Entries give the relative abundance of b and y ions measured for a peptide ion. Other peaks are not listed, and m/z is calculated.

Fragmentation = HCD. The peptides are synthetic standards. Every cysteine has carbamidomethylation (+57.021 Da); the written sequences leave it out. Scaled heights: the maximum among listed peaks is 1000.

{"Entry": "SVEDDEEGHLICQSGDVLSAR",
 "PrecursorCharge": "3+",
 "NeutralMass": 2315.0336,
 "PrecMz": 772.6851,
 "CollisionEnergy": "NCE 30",
 "mz": [175.119, 187.108, 246.156, 316.150, 333.188, 446.272, 545.341, 546.759, 660.367, 717.389, 728.372, 756.883, 804.421, 821.404, 885.926, 932.480, 943.439, 992.434, 998.370, 1000.953, 1065.474, 1092.510, 1111.454, 1205.594, 1224.538, 1318.678],
 "intensity": [90, 580, 20, 100, 170, 200, 220, 50, 110, 350, 70, 160, 450, 120, 90, 260, 230, 80, 40, 450, 1000, 460, 110, 270, 80, 120],
 "ion": ["y1+", "b2+", "y2+", "b3+", "y3+", "y4+", "y5+", "y10++", "y6+", "y7+", "y13++", "y14++", "y8+", "y15++", "y16++", "y9+", "y17++", "b18++", "b9+", "y18++", "y19++", "y10+", "b10+", "y11+", "b11+", "y12+"]}

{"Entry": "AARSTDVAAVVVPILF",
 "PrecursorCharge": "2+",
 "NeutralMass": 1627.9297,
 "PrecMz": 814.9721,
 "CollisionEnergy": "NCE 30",
 "mz": [166.086, 279.170, 386.701, 392.254, 422.220, 471.754, 489.307, 521.288, 570.822, 588.376, 602.289, 619.349, 701.358, 772.395, 843.432, 942.500, 1041.569, 1140.637, 1350.774],
 "intensity": [40, 340, 50, 20, 320, 650, 650, 430, 120, 90, 60, 30, 30, 50, 290, 340, 390, 1000, 90],
 "ion": ["y1+", "y2+", "b8++", "y3+", "b9++", "b10++", "y4+", "b11++", "b12++", "y5+", "b6+", "b13++", "b7+", "b8+", "b9+", "b10+", "b11+", "b12+", "b14+"]}

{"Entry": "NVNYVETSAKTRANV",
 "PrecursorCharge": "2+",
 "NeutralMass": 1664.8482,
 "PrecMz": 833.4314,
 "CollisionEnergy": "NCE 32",
 "mz": [214.119, 328.162, 459.267, 491.225, 538.788, 560.315, 588.323, 590.293, 669.854, 682.352, 688.410, 717.870, 719.336, 726.876, 759.447, 774.892, 776.410, 846.479, 947.527, 1076.569, 1175.638, 1338.701, 1452.744],
 "intensity": [620, 570, 70, 450, 80, 180, 110, 90, 110, 30, 150, 50, 30, 410, 190, 50, 60, 320, 550, 1000, 660, 290, 250],
 "ion": ["b2+", "b3+", "y4+", "b4+", "y10++", "y5+", "y11++", "b5+", "y12++", "b12++", "y6+", "b13++", "b6+", "y13++", "y7+", "b14++", "y14++", "y8+", "y9+", "y10+", "y11+", "y12+", "y13+"]}

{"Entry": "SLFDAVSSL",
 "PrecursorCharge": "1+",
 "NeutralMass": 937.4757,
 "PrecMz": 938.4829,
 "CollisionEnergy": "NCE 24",
 "mz": [201.123, 219.134, 306.166, 348.192, 405.234, 463.219, 476.271, 534.256, 591.298, 633.324, 720.356, 738.367, 807.388],
 "intensity": [30, 10, 40, 30, 60, 110, 60, 650, 60, 1000, 420, 100, 200],
 "ion": ["b2+", "y2+", "y3+", "b3+", "y4+", "b4+", "y5+", "b5+", "y6+", "b6+", "b7+", "y7+", "b8+"]}

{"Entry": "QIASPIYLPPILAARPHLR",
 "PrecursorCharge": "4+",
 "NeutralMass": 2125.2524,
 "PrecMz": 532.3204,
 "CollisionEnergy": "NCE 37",
 "mz": [175.119, 242.150, 313.187, 381.908, 400.219, 410.749, 414.259, 467.291, 497.272, 522.315, 523.833, 572.359, 610.356, 620.885, 677.427, 678.416, 758.959, 773.419],
 "intensity": [120, 20, 30, 50, 50, 20, 130, 70, 40, 50, 70, 500, 100, 1000, 100, 30, 100, 60],
 "ion": ["y1+", "b2+", "b3+", "y10+++", "b4+", "y7++", "y11+++", "y8++", "b5+", "y4+", "y9++", "y10++", "b6+", "y11++", "y12++", "y5+", "y13++", "b7+"]}

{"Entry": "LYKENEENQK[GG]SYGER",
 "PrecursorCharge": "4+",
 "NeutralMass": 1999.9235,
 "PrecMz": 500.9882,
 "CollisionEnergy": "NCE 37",
 "mz": [175.119, 181.095, 277.155, 304.162, 361.183, 405.250, 427.212, 453.714, 491.241, 524.246, 534.292, 611.278, 648.335, 677.305, 777.378, 853.416, 906.420, 981.475, 1020.463, 1095.518],
 "intensity": [210, 10, 30, 20, 390, 10, 30, 10, 20, 470, 40, 1000, 20, 20, 40, 150, 20, 40, 20, 30],
 "ion": ["y1+", "y3++", "b2+", "y2+", "y3+", "b3+", "y6++", "b7++", "y7++", "y4+", "b4+", "y5+", "b5+", "y10++", "b6+", "y6+", "b7+", "y7+", "b8+", "y8+"]}

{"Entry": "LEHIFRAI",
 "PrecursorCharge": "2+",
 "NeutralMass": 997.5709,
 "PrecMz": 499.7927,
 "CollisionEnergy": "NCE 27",
 "mz": [132.102, 203.139, 243.134, 359.240, 378.729, 380.193, 398.727, 434.245, 443.251, 493.277, 506.309, 619.393, 756.452, 867.484, 885.494],
 "intensity": [30, 40, 70, 30, 1000, 200, 40, 130, 190, 40, 290, 300, 230, 10, 40],
 "ion": ["y1+", "y2+", "b2+", "y3+", "y6++", "b3+", "b6++", "b7++", "y7++", "b4+", "y4+", "y5+", "y6+", "b7+", "y7+"]}

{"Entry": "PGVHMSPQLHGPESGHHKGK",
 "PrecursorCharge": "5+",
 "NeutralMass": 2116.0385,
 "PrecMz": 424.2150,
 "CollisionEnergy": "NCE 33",
 "mz": [147.113, 155.081, 196.108, 204.134, 235.148, 254.150, 261.628, 303.677, 305.144, 326.170, 332.229, 353.671, 362.183, 375.704, 381.191, 390.864, 391.209, 417.700, 469.288, 471.244, 488.752, 503.595, 517.262, 522.249, 571.282, 585.792, 606.347, 609.281, 642.334, 663.369, 706.363, 750.401, 754.889, 834.393, 879.443, 947.477, 976.496, 1033.517],
 "intensity": [240, 400, 300, 610, 220, 130, 110, 40, 330, 80, 360, 100, 290, 130, 50, 100, 1000, 210, 480, 30, 160, 190, 360, 190, 40, 240, 100, 240, 90, 80, 40, 250, 40, 280, 120, 40, 130, 200],
 "ion": ["y1+", "b2+", "b4++", "y2+", "y4++", "b3+", "b5++", "y5++", "b6++", "y9+++", "y3+", "b7++", "b10+++", "y7++", "b11+++", "y11+++", "b4+", "b8++", "y4+", "y13+++", "y9++", "y14+++", "y10++", "b5+", "b11++", "y11++", "y5+", "b6+", "y12++", "y6+", "y13++", "y7+", "y14++", "b8+", "y8+", "b9+", "y9+", "y10+"]}

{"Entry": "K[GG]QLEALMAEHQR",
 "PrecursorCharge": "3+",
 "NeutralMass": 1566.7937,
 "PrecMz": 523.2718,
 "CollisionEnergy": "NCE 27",
 "mz": [175.119, 220.622, 303.178, 320.662, 371.204, 386.182, 440.236, 442.724, 478.243, 542.764, 569.279, 599.306, 613.330, 633.319, 640.316, 663.335, 684.367, 771.357, 797.452, 884.441, 928.492, 955.478],
 "intensity": [310, 160, 210, 210, 120, 420, 410, 160, 170, 180, 480, 760, 180, 130, 1000, 220, 600, 690, 720, 170, 160, 130],
 "ion": ["y1+", "y3++", "y2+", "y5++", "b2+", "y6++", "y3+", "y7++", "y8++", "y9++", "y4+", "y10++", "b4+", "b10++", "y5+", "y11++", "b5+", "y6+", "b6+", "y7+", "b7+", "y8+"]}

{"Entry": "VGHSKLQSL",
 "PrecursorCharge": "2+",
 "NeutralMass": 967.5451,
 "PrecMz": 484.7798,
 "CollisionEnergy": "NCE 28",
 "mz": [110.071, 132.102, 157.097, 219.134, 294.156, 347.193, 375.716, 381.188, 406.735, 419.233, 435.246, 460.277, 509.283, 588.372, 622.367, 675.404, 750.426, 812.462, 837.458, 869.484],
 "intensity": [130, 80, 40, 300, 210, 50, 50, 50, 1000, 180, 660, 20, 50, 70, 90, 370, 190, 60, 30, 70],
 "ion": ["Imm-H", "y1+", "b2+", "y2+", "b3+", "y3+", "b7++", "b4+", "y7++", "b8++", "y8++", "y4+", "b5+", "y5+", "b6+", "y6+", "b7+", "y7+", "b8+", "y8+"]}

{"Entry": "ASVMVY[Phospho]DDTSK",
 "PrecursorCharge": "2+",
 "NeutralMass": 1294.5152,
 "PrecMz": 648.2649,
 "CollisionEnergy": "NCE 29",
 "mz": [147.113, 159.076, 234.145, 258.145, 335.193, 389.185, 450.219, 454.176, 519.696, 565.246, 569.230, 808.276, 907.344, 1038.385, 1137.453],
 "intensity": [80, 70, 20, 220, 90, 70, 50, 100, 450, 70, 100, 690, 970, 1000, 110],
 "ion": ["y1+", "b2+", "y2+", "b3+", "y3+", "b4+", "y4+", "y7++", "y8++", "y5+", "y9++", "y6+", "y7+", "y8+", "y9+"]}

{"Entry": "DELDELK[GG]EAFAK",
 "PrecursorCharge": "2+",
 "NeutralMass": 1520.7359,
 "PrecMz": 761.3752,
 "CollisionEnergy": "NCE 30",
 "mz": [147.113, 218.150, 245.077, 358.161, 365.218, 436.255, 460.764, 473.188, 525.285, 565.298, 582.798, 602.230, 639.340, 703.862, 715.314, 807.436, 920.520, 957.452, 1049.563, 1086.495, 1157.532, 1164.589, 1277.674, 1304.600, 1375.638],
 "intensity": [150, 210, 1000, 260, 190, 220, 30, 170, 30, 350, 120, 160, 320, 40, 70, 490, 380, 40, 330, 20, 30, 610, 150, 20, 10],
 "ion": ["y1+", "y2+", "b2+", "b3+", "y3+", "y4+", "y7++", "b4+", "y8++", "y5+", "y9++", "b5+", "y10++", "y11++", "b6+", "y6+", "y7+", "b7+", "y8+", "b8+", "b9+", "y9+", "y10+", "b10+", "b11+"]}

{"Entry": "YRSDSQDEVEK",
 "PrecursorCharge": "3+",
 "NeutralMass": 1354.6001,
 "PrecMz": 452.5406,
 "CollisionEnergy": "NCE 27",
 "mz": [147.113, 261.619, 276.155, 305.135, 310.150, 320.172, 369.164, 374.180, 375.224, 407.204, 426.678, 491.199, 504.266, 522.231, 596.776, 609.263, 619.293, 737.321, 747.352, 834.384, 852.348, 981.391],
 "intensity": [220, 150, 260, 210, 30, 130, 60, 20, 310, 60, 60, 40, 280, 660, 30, 430, 1000, 100, 80, 20, 60, 50],
 "ion": ["y1+", "b4++", "y2+", "b5++", "y5++", "b2+", "b6++", "y6++", "y3+", "b3+", "b7++", "b8++", "y4+", "b4+", "y10++", "b5+", "y5+", "b6+", "y6+", "y7+", "b7+", "b8+"]}